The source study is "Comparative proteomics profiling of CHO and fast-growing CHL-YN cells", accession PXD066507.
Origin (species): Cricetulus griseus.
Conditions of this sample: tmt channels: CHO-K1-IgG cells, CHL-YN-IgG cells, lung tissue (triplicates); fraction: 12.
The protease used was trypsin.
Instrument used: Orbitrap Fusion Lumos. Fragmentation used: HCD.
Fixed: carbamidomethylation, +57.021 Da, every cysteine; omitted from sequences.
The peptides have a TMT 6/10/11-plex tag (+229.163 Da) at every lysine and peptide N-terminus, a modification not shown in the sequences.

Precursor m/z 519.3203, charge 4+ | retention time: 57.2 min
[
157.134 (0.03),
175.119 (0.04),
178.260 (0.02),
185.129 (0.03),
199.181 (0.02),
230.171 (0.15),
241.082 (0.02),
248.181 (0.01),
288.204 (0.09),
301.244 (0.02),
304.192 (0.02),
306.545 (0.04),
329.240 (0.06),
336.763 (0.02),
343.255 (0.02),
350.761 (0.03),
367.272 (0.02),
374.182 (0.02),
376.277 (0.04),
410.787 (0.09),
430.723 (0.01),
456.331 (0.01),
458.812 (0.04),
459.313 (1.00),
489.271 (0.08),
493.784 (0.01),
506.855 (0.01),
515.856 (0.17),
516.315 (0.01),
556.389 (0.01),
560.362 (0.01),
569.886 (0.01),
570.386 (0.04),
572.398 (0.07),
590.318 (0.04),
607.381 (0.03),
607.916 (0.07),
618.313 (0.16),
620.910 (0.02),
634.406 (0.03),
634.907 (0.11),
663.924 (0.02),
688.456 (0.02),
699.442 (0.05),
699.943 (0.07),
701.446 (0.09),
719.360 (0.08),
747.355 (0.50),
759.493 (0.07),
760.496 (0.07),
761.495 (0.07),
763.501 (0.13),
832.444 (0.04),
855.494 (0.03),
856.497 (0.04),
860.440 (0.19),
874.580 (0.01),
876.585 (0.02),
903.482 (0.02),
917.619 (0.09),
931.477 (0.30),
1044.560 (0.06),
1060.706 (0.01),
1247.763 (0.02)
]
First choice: VCEEIAIIPSKK (confidence 0.99)
Theoretical neutral mass: 2073.2476 Da
Error: +2.1 ppm
Intensity explained: 71%
Bond coverage: 11 of 11
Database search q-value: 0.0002
Order not fixed by the main ion series: none
Assignments: 376.28: y1; 367.27: y2++; 410.79: y3++; 917.62: y4; 459.31: y4++; 306.55: y4+++; 515.86: y5++; 572.40: y6++; 607.92: y7++; 329.24: b1; 489.27: b2; 618.31: b3; 747.36: b4; 860.44: b5; 931.48: b6; 1044.56: b7; 506.86: y5-H2O++; 301.24: a1; 590.32: a3; 719.36: a4; 832.44: a5; 903.48: a6; 157.13: internal IA-CO; 185.13: internal IA; 230.17: cleaved tag